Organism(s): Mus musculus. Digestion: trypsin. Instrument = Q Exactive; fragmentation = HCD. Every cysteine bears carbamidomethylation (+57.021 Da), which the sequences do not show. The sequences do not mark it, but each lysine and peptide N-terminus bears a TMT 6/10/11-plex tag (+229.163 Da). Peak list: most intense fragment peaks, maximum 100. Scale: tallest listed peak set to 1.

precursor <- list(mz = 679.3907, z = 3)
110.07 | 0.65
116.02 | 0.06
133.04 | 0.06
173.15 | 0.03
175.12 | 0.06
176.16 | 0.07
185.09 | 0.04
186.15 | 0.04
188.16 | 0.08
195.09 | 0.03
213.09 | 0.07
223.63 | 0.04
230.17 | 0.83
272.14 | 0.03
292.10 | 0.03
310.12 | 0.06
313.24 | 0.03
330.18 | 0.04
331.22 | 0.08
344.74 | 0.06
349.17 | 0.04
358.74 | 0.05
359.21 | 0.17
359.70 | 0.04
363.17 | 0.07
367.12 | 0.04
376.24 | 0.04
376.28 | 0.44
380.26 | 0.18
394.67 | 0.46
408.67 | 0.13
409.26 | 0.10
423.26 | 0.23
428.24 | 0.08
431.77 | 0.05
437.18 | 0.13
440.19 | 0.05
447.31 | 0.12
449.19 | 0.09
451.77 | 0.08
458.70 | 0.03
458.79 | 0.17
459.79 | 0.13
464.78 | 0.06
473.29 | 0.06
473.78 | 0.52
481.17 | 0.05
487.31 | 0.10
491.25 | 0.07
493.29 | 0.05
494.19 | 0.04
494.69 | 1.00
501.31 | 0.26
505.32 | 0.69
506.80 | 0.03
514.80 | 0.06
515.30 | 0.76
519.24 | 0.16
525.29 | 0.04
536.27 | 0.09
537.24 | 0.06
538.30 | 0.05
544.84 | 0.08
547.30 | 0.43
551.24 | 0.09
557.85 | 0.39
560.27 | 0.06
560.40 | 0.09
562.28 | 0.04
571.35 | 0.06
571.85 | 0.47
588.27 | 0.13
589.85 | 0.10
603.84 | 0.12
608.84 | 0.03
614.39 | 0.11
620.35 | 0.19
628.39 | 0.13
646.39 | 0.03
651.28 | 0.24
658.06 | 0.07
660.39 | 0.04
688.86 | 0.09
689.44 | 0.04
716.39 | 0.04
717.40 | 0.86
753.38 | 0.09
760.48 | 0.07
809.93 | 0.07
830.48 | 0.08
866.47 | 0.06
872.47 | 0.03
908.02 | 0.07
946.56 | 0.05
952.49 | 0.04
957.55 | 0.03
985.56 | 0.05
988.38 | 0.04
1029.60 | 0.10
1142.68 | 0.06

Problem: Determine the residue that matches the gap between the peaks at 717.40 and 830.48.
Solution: The interval measures 113.08 and matches leucine or isoleucine (L/I), residue mass 113.08.

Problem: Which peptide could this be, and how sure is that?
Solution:
* EKETM(+15.99)IIPDEK (99%)

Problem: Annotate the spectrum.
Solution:
376.28	y1 +K
505.32	y2 +E
620.35	y3 +D
717.40	y4 +P
830.48	y5 +I
359.21	b1 +E
358.74	b2++ +K
423.26	b3++ +E
946.56	b4 +T
473.78	b4++
547.30	b5++ +M(+15.99)
603.84	b6++ +I
660.39	b7++ +I
487.31	y2-H2O
464.78	b4-H2O++
1029.60	b5-CH4SO
538.30	b5-H2O++
1142.68	b6-CH4SO
331.22	a1
658.06	precursor-CH4SO+++
230.17	intact tag